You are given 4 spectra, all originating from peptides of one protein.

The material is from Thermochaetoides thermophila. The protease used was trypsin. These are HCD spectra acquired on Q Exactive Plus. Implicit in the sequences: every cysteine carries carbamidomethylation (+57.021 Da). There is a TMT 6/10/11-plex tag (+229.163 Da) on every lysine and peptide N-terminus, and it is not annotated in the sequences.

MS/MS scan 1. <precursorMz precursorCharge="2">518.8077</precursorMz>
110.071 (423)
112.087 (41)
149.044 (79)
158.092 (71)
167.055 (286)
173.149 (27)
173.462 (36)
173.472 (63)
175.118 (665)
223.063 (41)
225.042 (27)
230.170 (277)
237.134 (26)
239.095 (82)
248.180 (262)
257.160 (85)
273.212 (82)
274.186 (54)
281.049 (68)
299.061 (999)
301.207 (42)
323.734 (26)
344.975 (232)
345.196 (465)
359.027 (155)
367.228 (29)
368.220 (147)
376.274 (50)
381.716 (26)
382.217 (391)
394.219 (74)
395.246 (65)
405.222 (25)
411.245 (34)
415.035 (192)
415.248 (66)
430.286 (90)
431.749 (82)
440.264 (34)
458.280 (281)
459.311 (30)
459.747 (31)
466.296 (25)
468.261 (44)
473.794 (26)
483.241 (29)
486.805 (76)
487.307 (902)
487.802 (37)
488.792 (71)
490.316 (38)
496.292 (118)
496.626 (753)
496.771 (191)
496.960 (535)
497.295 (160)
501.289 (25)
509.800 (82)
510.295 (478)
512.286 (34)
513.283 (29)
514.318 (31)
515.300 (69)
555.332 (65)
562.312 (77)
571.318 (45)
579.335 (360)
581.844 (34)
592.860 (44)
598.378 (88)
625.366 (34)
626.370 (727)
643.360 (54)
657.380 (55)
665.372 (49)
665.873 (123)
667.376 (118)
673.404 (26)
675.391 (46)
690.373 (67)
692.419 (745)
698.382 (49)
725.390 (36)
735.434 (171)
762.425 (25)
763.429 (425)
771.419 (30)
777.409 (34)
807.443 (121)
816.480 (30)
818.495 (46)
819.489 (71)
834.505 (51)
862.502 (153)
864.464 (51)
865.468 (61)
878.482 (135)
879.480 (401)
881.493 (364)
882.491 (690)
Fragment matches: y1+ at 175.12, y2+ at 274.19, y3+ at 411.25, y5+ at 579.34, y6+ at 692.42, b1+ at 345.20, b2+ at 458.28, b3+ at 555.33, b4+ at 626.37, b5+ at 763.43, b5++ at 382.22, b6+ at 862.50, b6++ at 431.75, y1-NH3+ at 158.09, y2-NH3+ at 257.16, y3-NH3+ at 394.22, y5-NH3+ at 562.31, y6-NH3+ at 675.39, a2+ at 430.29, a4+ at 598.38, a5+ at 735.43, a6+ at 834.51, prec-H2O++ at 509.80, prec-NH3++ at 510.30, int PAHV at 405.22, Imm-H at 110.07, Imm-R-NH3 at 112.09, cleaved tag at 230.17
Best candidate: DLPAHVR
Est. probability: 99%
Next best: none

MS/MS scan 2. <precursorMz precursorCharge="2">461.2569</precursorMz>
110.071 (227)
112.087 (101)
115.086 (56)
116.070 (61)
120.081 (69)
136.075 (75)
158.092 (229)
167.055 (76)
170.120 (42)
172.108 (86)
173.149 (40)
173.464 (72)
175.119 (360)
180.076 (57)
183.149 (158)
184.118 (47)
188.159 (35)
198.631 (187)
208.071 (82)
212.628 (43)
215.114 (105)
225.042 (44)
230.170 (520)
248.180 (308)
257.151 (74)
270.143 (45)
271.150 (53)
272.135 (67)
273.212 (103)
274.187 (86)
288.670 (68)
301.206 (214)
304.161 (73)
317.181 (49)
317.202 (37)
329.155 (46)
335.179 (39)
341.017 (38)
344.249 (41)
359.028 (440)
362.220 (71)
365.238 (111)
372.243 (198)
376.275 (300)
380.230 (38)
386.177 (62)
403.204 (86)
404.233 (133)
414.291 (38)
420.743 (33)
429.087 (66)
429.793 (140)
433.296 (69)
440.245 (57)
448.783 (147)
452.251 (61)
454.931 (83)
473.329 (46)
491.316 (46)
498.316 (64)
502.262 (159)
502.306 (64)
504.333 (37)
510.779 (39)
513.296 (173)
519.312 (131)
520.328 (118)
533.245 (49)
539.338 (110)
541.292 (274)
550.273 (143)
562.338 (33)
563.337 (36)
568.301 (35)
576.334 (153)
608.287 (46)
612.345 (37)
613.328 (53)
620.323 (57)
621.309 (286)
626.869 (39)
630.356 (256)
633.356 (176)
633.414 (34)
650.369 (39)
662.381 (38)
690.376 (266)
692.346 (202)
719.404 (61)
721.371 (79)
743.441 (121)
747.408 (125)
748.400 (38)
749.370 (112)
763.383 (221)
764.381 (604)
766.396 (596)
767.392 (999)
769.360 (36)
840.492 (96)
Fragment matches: y1+ at 175.12, y5+ at 403.20, y6+ at 550.27, y7+ at 621.31, b1+ at 301.21, b2+ at 372.24, b3+ at 519.31, b4+ at 576.33, b5+ at 633.36, b6+ at 690.38, y1-NH3+ at 158.09, y2-NH3+ at 215.11, y3-H2O+ at 271.15, y3-NH3+ at 272.14, y4-NH3+ at 329.16, y5-NH3+ at 386.18, y6-NH3+ at 533.25, a1+ at 273.21, a2+ at 344.25, a3+ at 491.32, a6+ at 662.38, prec-H2O++ at 452.25, Imm-R-NH3 at 112.09, Imm-F at 120.08, cleaved tag at 230.17
Best candidate: AAFGGGGR
Est. probability: 99%
Next best: none

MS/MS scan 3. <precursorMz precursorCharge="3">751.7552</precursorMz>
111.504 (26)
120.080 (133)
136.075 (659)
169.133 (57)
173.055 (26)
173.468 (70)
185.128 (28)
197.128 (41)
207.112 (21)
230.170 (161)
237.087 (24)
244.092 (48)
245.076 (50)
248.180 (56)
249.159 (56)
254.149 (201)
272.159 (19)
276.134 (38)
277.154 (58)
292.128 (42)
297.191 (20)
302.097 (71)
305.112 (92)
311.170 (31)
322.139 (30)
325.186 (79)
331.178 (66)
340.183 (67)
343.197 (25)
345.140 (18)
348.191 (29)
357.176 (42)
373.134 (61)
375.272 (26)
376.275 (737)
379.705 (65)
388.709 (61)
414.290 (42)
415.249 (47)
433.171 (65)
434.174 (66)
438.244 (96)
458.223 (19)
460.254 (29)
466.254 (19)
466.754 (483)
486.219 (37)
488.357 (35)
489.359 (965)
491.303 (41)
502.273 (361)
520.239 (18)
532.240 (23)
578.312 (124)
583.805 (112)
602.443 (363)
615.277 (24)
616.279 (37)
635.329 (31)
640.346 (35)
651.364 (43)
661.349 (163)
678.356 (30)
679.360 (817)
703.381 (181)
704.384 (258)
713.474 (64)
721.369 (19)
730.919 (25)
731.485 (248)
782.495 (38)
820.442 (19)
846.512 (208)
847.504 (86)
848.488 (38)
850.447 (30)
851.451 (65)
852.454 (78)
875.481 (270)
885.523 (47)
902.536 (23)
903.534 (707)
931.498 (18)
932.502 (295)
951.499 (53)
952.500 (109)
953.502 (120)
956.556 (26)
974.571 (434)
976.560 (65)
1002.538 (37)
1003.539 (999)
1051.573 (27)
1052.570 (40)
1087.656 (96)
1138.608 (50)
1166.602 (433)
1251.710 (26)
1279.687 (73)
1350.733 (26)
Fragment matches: y1+ at 376.28, y2+ at 489.36, y3+ at 602.44, y4+ at 731.49, y5+ at 846.51, y6+ at 903.53, y7+ at 974.57, y8+ at 1087.66, b2+ at 415.25, b3+ at 578.31, b4+ at 679.36, b6+ at 875.48, b7+ at 932.50, b8+ at 1003.54, b9+ at 1166.60, b10+ at 1279.69, b11+ at 1350.73, y4-H2O+ at 713.47, y6-H2O+ at 885.52, y7-H2O+ at 956.56, y12-NH3++ at 730.92, b4-H2O+ at 661.35, a4+ at 651.36, a9+ at 1138.61, int PV-CO at 169.13, int GD at 173.06, int LA at 185.13, int PV at 197.13, int AGD at 244.09, int DE at 245.08, int YL-CO at 249.16, int PVG at 254.15, int YL at 277.15, int QY at 292.13, int GDE at 302.10, int PVGA at 325.19, int AYL at 348.19, int LAGD at 357.18, int AGDE at 373.13, Imm-Y at 136.08, cleaved tag at 230.17
Best candidate: GQYTPVGAYLAGDEIIK
Est. probability: 99%
Next best: none

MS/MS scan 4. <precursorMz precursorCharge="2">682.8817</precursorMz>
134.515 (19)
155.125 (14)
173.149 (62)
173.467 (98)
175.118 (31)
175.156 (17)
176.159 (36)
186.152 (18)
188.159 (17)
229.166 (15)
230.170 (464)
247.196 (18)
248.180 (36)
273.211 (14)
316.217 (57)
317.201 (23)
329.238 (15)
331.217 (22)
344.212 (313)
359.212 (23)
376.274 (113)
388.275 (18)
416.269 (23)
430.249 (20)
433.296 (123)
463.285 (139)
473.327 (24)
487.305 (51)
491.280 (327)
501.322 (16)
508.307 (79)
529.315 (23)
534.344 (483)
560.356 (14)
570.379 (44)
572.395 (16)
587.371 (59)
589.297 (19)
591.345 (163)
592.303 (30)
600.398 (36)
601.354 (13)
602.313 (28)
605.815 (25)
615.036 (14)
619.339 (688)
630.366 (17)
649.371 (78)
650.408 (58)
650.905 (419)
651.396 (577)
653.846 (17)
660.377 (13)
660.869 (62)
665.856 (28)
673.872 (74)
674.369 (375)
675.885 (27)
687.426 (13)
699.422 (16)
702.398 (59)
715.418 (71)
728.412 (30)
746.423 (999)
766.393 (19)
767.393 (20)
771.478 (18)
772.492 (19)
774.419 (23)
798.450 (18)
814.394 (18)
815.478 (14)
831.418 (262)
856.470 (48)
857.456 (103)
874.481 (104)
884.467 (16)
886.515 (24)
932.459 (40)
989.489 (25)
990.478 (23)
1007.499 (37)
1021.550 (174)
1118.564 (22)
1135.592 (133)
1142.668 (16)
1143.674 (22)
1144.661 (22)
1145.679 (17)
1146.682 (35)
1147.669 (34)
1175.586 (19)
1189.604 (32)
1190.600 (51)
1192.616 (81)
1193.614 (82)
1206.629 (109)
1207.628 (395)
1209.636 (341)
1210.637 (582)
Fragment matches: y1+ at 376.27, y2+ at 433.30, y3+ at 534.34, y4+ at 649.37, y5+ at 746.42, y6+ at 874.48, y7+ at 1021.55, b1+ at 344.21, b2+ at 491.28, b3+ at 619.34, b5+ at 831.42, b6+ at 932.46, b7+ at 989.49, y2-NH3+ at 416.27, y5-H2O+ at 728.41, y6-H2O+ at 856.47, y6-NH3+ at 857.46, b3-NH3+ at 602.31, b5-NH3+ at 814.39, a1+ at 316.22, a2+ at 463.29, a3+ at 591.35, prec-H2O++ at 673.87, prec-NH3++ at 674.37, cleaved tag at 230.17
Best candidate: NFQPDTGK
Est. probability: 99%
Next best: none

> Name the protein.
Pyruvate carboxylase (CTHT_0073000, G0SHQ5, Chaetomium thermophilum).

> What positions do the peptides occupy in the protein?
GQYTPVGAYLAGDEIIK (91-107), AAFGGGGR (198-205), DLPAHVR (285-291), NFQPDTGK (389-396).

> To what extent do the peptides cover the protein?
The sequence coverage is 40 of 1192 residues, equal to 3%.